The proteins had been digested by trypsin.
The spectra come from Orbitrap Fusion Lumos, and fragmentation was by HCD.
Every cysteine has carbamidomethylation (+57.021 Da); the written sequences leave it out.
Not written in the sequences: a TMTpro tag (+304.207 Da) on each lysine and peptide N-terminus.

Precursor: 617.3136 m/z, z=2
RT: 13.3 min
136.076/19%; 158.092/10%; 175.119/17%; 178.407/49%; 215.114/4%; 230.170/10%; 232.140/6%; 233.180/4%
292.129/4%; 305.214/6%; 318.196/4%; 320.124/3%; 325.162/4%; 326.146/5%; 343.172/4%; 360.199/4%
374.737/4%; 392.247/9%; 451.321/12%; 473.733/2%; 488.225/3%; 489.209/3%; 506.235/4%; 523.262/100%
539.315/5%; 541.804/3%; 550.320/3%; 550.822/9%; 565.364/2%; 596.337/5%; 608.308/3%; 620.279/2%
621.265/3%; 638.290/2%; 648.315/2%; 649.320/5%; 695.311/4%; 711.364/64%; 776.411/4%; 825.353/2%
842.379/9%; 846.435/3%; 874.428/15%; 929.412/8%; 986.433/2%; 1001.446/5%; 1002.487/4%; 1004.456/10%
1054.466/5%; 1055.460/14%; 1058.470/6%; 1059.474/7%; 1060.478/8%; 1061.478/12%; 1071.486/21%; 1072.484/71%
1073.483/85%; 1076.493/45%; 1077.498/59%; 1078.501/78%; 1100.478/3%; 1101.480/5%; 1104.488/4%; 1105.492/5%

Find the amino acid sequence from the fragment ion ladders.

The precursor is at m/z 617.3136, its charge is 2+, and its neutral mass is 1232.613 Da.

y ladder, starting at 19.018 for water plus a proton, read from the C-terminus:
y1 175.119: +156.101 = R
y2 232.140: +57.021 = G
y3 360.199: +128.059 = Q
y4 523.262: +163.063 = Y
y5 638.290: +115.028 = D
y6 695.311: +57.021 = G
y7 842.379: +147.068 = F
Difference between MH+ and the last y ion: 391.24 = S with the terminal +304.21

The b ladder begins at 1.007 (a proton) and is read from the N-terminus:
b1 392.247: +391.240 = S with the terminal +304.21
b2 539.315: +147.068 = F
b3 596.337: +57.022 = G
b4 711.364: +115.027 = D
b5 874.428: +163.064 = Y
b6 1002.487: +128.059 = Q
Final b -> MH+ less water: 213.12 = possibly G + R, or N + V

The peptide assignment is SFGDYQGR, for which the calculated mass is 1232.611 Da.

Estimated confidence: 99%
Peak labels: imm. Y at 136.08 | y1-NH3 at 158.09 | y1 at 175.12 | y2-NH3 at 215.11 | y2 at 232.14 | intact tag at 305.21 | internal-FGD at 320.12 | y3-NH3 at 343.17 | y3 at 360.20 | b1 at 392.25 | y4-NH3 at 506.24 | y4 at 523.26 | b2 at 539.32 | b3 at 596.34 | p-H2O++ at 608.31 | y5-H2O at 620.28 | y5-NH3 at 621.27 | y5 at 638.29 | y6 at 695.31 | b4 at 711.36 | y7-NH3 at 825.35 | y7 at 842.38 | a5 at 846.44 | b5 at 874.43 | b6 at 1002.49